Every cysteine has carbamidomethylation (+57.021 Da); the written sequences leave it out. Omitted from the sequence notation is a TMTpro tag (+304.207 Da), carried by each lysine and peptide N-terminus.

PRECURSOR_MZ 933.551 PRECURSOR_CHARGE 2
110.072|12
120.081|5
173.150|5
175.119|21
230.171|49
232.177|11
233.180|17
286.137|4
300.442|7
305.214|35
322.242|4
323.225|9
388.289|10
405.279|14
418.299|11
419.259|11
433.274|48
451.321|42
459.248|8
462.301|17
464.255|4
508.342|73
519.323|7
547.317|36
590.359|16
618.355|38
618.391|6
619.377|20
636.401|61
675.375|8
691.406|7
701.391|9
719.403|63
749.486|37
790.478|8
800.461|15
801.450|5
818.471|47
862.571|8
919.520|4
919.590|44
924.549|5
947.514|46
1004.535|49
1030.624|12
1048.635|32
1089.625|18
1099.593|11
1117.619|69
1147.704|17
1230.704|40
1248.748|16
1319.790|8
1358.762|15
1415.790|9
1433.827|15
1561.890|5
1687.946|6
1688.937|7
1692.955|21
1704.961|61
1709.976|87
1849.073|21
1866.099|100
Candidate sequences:
  QNATVQ(deam)GLIQGK | 0.99
Modified residues: deamidation on Q6
Formula: C69[13C]14H142N18[15N]4O25
Calculated monoisotopic mass: 1865.0868 Da
Matched intensity: 71%
Bond coverage: 11 of 11
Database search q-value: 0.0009
Neutral mass: 1865.087 Da
Annotated peaks:
451.321	y1+
508.342	y2+
636.401	y3+
749.486	y4+
862.571	y5+
919.590	y6+
1048.635	y7+
1147.704	y8+
1248.748	y9+
1319.790	y10+
1433.827	y11+
433.274	b1+
547.317	b2+
618.355	b3+
719.403	b4+
818.471	b5+
947.514	b6+
1004.535	b7+
1117.619	b8+
1230.704	b9+
1358.762	b10+
1415.790	b11+
618.391	y3-H2O+
619.377	y3-NH3+
701.391	b4-H2O+
800.461	b5-H2O+
801.450	b5-NH3+
405.279	a1+
519.323	a2+
590.359	a3+
691.406	a4+
790.478	a5+
919.520	a6+
1089.625	a8+
924.549	parent-H2O++
1866.099	parent+
305.214	cleaved tag

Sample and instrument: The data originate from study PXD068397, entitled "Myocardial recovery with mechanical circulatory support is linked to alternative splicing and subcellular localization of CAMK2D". This sample is of Homo sapiens origin. The peptides come from proteins digested with trypsin. Run on Q Exactive HF-X. Processing: isotope clusters collapsed and converted to charge 1; other peaks left as measured.